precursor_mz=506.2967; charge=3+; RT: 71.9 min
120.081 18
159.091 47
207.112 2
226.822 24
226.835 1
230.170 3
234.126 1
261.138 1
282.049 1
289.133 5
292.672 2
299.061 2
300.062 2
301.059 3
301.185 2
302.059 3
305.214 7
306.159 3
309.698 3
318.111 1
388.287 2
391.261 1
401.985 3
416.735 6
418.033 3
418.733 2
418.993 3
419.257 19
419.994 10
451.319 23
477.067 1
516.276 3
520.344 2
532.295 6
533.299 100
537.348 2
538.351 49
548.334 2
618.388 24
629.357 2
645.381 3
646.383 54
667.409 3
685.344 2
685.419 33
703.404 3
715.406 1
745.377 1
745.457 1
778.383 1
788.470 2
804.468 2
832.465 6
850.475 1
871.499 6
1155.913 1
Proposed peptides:
1) [TMTpro]-NNIWFSK[TMTpro]	very high
Mods: a TMTpro tag on the N-terminus and a TMTpro tag on K7
Mass error: -0.8 ppm
Matched intensity: 78%
From protein: Putative sporulation protein R (Bd0231, Q6MR68)
Species: Bdellovibrio bacteriovorus
Neutral mass: 1515.868 Da
Residues the ladder does not order: none
Annotation:
533.30,b2
646.38,b3
538.35,y2
159.09,Imm-W
685.42,y3
618.39,a3
451.32,y1
419.26,b1
120.08,Imm-F
305.21,tag ion
871.50,y4
832.47,b4
667.41,y3-H2O
516.28,b2-NH3
520.34,y2-H2O
804.47,a4
629.36,b3-NH3
391.26,a1

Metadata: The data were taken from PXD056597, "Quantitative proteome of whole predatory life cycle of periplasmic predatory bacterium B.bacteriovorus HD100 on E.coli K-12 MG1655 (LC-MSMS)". Species sampled: Bdellovibrio bacteriovorus HD100. Sample conditions: strain: HD100 and K-12 MG1655; material: cell pellet; genotype: wild type; medium: Ca/HEPES buffer. Digestion: trypsin. Analysis was carried out on Orbitrap Fusion Lumos.